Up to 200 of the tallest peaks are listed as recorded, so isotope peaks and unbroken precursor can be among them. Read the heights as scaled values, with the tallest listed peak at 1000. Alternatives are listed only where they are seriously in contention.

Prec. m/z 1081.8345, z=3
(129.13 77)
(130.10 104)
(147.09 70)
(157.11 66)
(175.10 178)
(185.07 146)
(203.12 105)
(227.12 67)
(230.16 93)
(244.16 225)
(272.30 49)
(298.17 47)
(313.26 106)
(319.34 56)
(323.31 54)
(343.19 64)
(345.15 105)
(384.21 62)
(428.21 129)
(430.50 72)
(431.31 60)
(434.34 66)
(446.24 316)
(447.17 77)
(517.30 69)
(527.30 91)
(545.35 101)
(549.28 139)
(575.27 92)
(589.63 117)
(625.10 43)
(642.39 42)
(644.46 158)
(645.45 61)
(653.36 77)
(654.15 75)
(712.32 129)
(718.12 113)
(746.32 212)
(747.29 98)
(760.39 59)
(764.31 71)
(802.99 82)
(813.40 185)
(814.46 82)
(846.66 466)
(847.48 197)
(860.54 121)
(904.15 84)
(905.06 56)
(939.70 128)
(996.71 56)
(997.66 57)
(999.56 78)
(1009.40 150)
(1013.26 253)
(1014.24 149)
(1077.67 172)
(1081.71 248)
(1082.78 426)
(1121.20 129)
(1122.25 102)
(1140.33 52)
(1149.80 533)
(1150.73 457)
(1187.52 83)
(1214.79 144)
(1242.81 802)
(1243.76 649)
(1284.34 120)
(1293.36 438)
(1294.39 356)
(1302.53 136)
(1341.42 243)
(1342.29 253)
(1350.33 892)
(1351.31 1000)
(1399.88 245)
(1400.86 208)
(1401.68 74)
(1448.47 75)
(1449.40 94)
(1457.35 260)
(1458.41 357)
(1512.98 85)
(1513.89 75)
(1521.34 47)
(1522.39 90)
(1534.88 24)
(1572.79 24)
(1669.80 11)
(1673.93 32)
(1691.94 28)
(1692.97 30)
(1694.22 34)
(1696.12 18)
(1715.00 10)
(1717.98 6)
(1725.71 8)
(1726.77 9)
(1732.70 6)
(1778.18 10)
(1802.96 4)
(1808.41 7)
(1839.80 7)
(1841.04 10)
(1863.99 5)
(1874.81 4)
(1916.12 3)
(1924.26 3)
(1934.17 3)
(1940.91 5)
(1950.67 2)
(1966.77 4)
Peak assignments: 175.10 y1 +R, 644.46 y5, 860.54 y7 +TD, 589.63 y10^2+ +TTD, 625.10 y11^2+ +A, 653.36 y12^2+ +G, 718.12 y13^2+ +E, 802.99 y15^2+ +GI, 1691.94 y16 +S, 846.66 y16^2+, 904.15 y17^2+ +D, 939.70 y18^2+ +A, 1013.26 y19^2+ +F, 1077.67 y20^2+ +E, 1121.20 y21^2+ +S, 1149.80 y22^2+ +G, 1242.81 y24^2+ +GE, 1293.36 y25^2+ +T, 1350.33 y26^2+ +N, 1399.88 y27^2+ +V, 1521.34 y29^2+ +QD, 203.12 b2 +TT, 446.24 b4 +QD, 545.35 b5 +V, 760.39 b7 +NT, 157.11 y1-H2O, 1673.93 y16-H2O, 1284.34 y25-H2O^2+, 185.07 b2-H2O, 428.21 b4-H2O, 527.30 b5-H2O, 642.39 b6-NH3, 517.30 a5, 313.26 y2-H2O or b3-H2O, 1457.35 y28^2+ or b29^2+, 447.17 b4 isotope, 645.45 y5 isotope, 1692.97 y16 isotope
Peptide call: TTQDVNTGEGSEFADSGIEGATTDTDLLSRR, probability 0.99
Modified residues: none
Matched intensity: 45%
Bond coverage: 20 of 30
From protein: Rho guanine nucleotide exchange factor TIAM1 (Tiam1, Q60610)
Location: 319-349
Taxon: Mus musculus
Measured neutral mass: 3242.482 Da

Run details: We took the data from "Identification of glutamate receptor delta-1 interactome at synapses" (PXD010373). Species of origin: Mus musculus. Recorded for this sample: strain: Swiss; material: brain synaptic membrane fraction; time: postnatal day 15; extract: immunoprecipitation, on-bead tryptic digest. Enzyme: trypsin. Spectra from Orbitrap Fusion Lumos, fragmentation method HCD. The fragment scans are low resolution (about ±0.5 m/z).